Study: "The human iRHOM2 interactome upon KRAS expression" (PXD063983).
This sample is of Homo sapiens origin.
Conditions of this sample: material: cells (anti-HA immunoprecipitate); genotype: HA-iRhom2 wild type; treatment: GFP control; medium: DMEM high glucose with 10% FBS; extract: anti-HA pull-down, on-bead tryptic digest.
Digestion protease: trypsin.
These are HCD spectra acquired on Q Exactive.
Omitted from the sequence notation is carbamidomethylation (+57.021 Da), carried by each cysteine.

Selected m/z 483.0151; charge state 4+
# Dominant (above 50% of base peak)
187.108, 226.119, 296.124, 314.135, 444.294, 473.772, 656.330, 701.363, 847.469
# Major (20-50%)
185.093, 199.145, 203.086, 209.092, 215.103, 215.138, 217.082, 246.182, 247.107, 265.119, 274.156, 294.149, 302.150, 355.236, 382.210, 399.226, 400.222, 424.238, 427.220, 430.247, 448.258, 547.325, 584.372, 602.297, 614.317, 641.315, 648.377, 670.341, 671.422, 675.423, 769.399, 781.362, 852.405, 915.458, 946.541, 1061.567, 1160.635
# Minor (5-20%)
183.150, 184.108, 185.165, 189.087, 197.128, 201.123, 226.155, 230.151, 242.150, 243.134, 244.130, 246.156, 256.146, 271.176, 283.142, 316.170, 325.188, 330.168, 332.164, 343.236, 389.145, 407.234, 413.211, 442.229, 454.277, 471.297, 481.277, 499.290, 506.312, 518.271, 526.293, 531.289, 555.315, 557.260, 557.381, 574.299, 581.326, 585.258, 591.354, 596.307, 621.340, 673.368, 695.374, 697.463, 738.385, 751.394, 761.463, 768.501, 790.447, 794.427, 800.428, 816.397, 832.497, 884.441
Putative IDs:
1) VDKPSEIVDVGDKVW[Oxidation]VK, 90%
PTMs: oxidation on W15
Calculated monoisotopic mass: 1928.0255 Da
Precursor error: +3.0 ppm
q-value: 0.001
Species: Homo sapiens
Assignments:
| m/z | ion |
|---|---|
| 187.108 | a(2) |
| 215.103 | b(2) |
| 246.182 | y(2) |
| 296.124 | internal-PSE-18 |
| 314.135 | internal-PSE |
| 325.188 | b(3)-18 |
| 330.168 | internal-SEI |
| 400.222 | internal-VGDK |
| 424.238 | y(7)^2+ |
| 427.220 | internal-PSEI |
| 430.247 | y(3)-18 |
| 442.229 | internal-KPSE |
| 448.258 | y(3) |
| 473.772 | y(8)^2+ |
| 526.293 | internal-PSEIV |
| 531.289 | y(9)^2+ |
| 547.325 | y(4) |
| 641.315 | internal-PSEIVD |
| 656.330 | b(6) |
| 675.423 | y(5) |
| 751.394 | b(7)-18 |
| 790.447 | y(6) |
| 847.469 | y(7) |
| 946.541 | y(8) |
| 1061.567 | y(9) |
| 1160.635 | y(10) |